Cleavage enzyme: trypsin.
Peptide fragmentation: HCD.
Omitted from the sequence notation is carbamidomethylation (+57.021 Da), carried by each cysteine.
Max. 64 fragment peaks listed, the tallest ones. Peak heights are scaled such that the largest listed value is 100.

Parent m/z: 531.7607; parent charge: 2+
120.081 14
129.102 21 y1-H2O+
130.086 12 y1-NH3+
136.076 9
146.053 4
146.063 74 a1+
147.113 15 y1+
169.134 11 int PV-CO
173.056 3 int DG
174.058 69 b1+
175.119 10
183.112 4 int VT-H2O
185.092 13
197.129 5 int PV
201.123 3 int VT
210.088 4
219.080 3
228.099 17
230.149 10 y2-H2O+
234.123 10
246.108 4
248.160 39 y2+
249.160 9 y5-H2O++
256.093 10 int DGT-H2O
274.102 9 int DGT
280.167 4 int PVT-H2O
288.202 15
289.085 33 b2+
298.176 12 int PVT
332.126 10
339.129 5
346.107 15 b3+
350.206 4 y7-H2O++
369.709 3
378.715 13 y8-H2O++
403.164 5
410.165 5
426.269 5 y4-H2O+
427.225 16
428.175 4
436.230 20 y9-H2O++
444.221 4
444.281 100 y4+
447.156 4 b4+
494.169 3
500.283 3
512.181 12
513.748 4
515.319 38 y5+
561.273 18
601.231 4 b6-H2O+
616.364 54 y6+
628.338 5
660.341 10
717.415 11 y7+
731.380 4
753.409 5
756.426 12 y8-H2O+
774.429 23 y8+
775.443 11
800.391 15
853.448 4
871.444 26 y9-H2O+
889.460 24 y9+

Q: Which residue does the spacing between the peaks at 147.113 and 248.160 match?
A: The match is threonine (T): gap 101.047, residue mass 101.048.

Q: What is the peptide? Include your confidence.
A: [Acetyl]-MDGTTAPVTK (secure, 99%)

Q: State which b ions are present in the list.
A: b1, b2, b3 and b4.

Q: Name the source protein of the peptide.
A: Ankyrin repeat and SOCS box protein 4 (ASB4, Q9Y574), residues 1 to 10.